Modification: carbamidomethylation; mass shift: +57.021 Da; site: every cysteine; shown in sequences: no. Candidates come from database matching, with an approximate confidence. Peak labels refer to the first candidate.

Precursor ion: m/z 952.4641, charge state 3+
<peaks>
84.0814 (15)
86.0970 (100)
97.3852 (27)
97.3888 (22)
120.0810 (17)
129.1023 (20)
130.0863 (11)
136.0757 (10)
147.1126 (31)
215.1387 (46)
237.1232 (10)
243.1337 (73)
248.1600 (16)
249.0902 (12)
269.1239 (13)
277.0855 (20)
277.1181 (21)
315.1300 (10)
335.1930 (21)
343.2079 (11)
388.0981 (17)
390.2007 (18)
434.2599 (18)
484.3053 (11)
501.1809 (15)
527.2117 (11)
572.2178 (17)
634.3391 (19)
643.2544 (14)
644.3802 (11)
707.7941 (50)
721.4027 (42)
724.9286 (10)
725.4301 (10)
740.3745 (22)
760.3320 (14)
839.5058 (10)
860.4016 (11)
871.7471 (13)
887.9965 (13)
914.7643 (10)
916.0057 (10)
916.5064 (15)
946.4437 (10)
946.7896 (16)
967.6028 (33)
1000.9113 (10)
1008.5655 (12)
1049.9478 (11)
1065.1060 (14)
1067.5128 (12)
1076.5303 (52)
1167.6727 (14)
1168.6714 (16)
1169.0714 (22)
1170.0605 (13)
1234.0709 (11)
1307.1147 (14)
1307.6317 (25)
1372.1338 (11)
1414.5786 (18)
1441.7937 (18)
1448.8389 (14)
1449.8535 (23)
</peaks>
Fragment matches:
- y1 +K, 147.1126
- y2 +T, 248.1600
- y3 +S, 335.1930
- y4 +V, 434.2599
- y6 +AE, 634.3391
- y13, 1441.7937
- y13(2+), 721.4027
- y19(2+), 1076.5303
- y21(2+) +GQ, 1169.0714
- y23(2+) +FE, 1307.1147
- y23(3+), 871.7471
- y24(3+) +E, 914.7643
- b2 +IE, 243.1337
- b3 +F, 390.2007
- b12, 1414.5786
- y1-H2O, 129.1023
- y1-NH3, 130.0863
- a2, 215.1387
- precursor-NH3(3+), 946.7896
- internal EF, 277.1181
- internal EGQ, 315.1300
- imm. K-NH3, 84.0814
- imm. L/I, 86.0970
- imm. F, 120.0810
Leading candidate: IEFEGQPVDFVDPNKQNLIAEVSTK and a calcium ion in place of two protons (+37.947 Da), position not fixed by the fragments (40%)
Precursor neutral mass: 2854.370 Da

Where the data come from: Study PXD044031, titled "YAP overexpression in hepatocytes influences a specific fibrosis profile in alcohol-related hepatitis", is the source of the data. Species of origin: Homo sapiens. Sample details: material: liver tissue; extract: insoluble fraction (RIPA pellet re-extraction). The digesting enzyme was trypsin. How were the spectra acquired? On Q Exactive Plus, using HCD.